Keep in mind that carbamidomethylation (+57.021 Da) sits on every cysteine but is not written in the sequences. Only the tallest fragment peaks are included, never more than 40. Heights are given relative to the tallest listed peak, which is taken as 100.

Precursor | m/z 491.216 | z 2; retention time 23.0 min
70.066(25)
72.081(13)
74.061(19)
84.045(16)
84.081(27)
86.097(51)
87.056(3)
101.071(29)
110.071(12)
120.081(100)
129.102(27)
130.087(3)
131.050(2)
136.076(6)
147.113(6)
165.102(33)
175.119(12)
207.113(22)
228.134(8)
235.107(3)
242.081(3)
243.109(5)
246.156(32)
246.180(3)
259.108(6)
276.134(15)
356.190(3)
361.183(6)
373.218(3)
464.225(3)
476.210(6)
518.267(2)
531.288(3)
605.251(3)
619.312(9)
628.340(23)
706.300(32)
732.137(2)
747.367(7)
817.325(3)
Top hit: FQTEDDAR
Match probability: 0.99
Formula: C40H60N12O17 | Calculated mass: 980.4199 Da | Cleavages seen: 6 of 7 | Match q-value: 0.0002 | From protein: Protein scribble homolog (SCRIB, Q14160) | Precursor neutral mass: 980.417 Da | Residues the ladder does not order: F1-Q2
Peak identities: {"y1": 175.119, "y2": 246.156, "y3": 361.183, "y4": 476.210, "y5": 605.251, "y6": 706.300, "b2": 276.134, "y7-NH3": 817.325, "b2-NH3": 259.108, "immonium T": 74.061, "immonium E-H2O": 84.045, "immonium Q": 101.071, "immonium F": 120.081}

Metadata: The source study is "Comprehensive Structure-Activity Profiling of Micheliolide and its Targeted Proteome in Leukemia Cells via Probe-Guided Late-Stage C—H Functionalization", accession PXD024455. Organism of origin: Homo sapiens. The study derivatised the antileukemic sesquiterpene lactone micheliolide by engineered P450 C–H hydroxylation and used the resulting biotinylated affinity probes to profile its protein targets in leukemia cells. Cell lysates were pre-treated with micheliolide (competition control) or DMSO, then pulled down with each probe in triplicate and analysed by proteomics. Experimental condition: strain: M9-ENL1; material: cell lysate; extract: neutravidin pull-down with biotinylated micheliolide probe. Proteins were cut into peptides with trypsin. How were the spectra acquired? On Q Exactive Plus, using HCD.